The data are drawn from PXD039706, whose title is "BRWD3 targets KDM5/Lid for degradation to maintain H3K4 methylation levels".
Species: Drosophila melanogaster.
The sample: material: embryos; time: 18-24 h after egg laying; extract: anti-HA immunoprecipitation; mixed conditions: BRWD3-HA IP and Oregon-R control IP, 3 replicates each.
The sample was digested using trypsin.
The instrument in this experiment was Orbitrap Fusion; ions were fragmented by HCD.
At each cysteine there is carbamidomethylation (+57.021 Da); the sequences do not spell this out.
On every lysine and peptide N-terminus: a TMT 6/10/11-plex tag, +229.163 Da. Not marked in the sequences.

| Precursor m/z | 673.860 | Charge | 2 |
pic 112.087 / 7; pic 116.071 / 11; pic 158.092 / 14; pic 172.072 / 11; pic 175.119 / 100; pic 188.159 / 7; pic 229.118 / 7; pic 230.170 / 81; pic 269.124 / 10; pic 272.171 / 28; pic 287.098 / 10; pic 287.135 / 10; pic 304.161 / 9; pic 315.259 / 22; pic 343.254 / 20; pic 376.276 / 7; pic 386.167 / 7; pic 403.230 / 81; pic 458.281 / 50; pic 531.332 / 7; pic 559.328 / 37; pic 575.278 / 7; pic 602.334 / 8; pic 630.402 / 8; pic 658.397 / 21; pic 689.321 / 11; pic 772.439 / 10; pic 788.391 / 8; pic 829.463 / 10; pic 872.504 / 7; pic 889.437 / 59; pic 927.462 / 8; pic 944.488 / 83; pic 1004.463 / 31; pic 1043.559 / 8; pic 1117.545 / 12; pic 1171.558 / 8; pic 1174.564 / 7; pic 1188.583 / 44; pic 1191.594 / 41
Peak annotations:
175.119	y1
304.161	y2
403.230	y3
575.278	y5
689.321	y6
788.391	y7
889.437	y8
1004.463	y9
343.254	b1
458.281	b2
559.328	b3
658.397	b4
772.439	b5
829.463	b6
944.488	b7
1043.559	b8
158.092	y1-NH3
287.135	y2-NH3
927.462	b7-NH3
315.259	a1
531.332	a3
630.402	a4
172.072	internal NG
229.118	internal VE
287.098	internal NGD
386.167	internal VNGD
112.087	imm R-NH3
230.170	cleaved tag
Hits:
1. IDTVNGDVER | secure
Modifications: only the fixed ones
Elemental formula: C53[13C]4H96N15[15N]O21
Calculated monoisotopic mass: 1345.7040 Da
Intensity explained: 79%
Backbone bonds with an ion: 9 of 9
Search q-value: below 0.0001